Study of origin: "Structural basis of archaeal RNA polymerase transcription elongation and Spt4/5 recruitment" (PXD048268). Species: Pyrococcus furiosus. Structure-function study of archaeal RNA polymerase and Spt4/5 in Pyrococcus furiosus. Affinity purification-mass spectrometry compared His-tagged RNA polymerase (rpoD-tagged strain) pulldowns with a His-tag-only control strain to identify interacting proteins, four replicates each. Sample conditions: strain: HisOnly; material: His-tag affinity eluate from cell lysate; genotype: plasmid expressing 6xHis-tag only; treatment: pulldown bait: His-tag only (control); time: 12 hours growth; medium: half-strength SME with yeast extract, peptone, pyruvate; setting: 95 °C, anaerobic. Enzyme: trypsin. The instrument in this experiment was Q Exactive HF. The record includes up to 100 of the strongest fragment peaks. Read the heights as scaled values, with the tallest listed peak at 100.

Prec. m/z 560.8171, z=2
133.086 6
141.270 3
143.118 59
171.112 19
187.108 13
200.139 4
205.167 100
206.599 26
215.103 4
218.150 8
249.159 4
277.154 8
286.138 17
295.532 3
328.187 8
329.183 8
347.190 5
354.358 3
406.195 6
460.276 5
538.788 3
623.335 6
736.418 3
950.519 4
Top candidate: GIDVIYLEAK, 99%
PTMs: none | Formula: C52H85N11O16 | Calculated mass: 1119.6176 Da | Matched intensity: 55% | Bonds covered: 7 of 9 | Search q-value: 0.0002 | Precursor neutral mass: 1119.620 Da | Stretches of unproven order: G1-I2, A9-K10
Peaks accounted for:
| m/z | ion |
|---|---|
| 143.12 | a2 |
| 171.11 | b2 |
| 187.11 | int DV-CO |
| 200.14 | y2-H2O |
| 215.10 | int DV |
| 218.15 | y2 |
| 249.16 | int IY-CO |
| 277.15 | int IY |
| 286.14 | b3 |
| 328.19 | int IDV |
| 329.18 | y3-H2O |
| 347.19 | y3 |
| 406.20 | int YLE |
| 460.28 | y4 |
| 623.34 | y5 |
| 736.42 | y6 |
| 950.52 | y8 |